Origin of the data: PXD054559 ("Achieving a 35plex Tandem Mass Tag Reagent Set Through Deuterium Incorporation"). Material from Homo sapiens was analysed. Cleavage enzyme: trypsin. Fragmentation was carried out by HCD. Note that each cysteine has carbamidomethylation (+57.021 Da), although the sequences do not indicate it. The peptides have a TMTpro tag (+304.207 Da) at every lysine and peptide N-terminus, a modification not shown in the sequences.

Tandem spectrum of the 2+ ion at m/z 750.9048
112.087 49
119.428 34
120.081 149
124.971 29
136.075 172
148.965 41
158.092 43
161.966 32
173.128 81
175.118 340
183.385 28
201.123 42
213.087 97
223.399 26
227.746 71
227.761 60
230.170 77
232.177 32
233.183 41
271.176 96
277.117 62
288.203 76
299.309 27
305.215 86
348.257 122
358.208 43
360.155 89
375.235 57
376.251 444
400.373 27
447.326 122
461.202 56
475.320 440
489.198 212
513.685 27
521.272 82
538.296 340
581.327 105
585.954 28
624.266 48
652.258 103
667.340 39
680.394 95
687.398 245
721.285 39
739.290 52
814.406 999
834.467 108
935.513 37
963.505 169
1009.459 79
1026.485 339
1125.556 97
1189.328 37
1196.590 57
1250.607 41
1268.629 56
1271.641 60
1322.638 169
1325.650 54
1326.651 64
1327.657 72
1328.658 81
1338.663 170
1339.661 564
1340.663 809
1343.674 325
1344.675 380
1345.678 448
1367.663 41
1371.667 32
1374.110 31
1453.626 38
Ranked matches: {"AVPDFEYSIR": 0.99}
Precursor error: +0.4 ppm
Matched intensity: 55%
Bonds covered: 8 of 9
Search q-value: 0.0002
Organism: Homo sapiens
Measured neutral mass: 1499.795 Da
Stretches of unproven order: P3-D4
Annotation: immonium R-NH3 = 112.087, immonium F = 120.081, immonium Y = 136.075, y1-NH3 = 158.092, internal SI-CO = 173.128, y1 = 175.118, internal SI = 201.123, internal PD = 213.087, y2-NH3 = 271.176, internal FE = 277.117, y2 = 288.203, intact tag = 305.215, a1 = 348.257, y3-NH3 = 358.208, internal PDF = 360.155, y3 = 375.235, b1 = 376.251, a2 = 447.326, b2 = 475.320, internal PDFE = 489.198, y4-NH3 = 521.272, y4 = 538.296, internal PDFEY = 652.258, y5 = 667.340, b4 = 687.398, internal PDFEYS = 739.290, y6 = 814.406, b5 = 834.467, a6 = 935.513, b6 = 963.505, y8-NH3 = 1009.459, y8 = 1026.485, y9 = 1125.556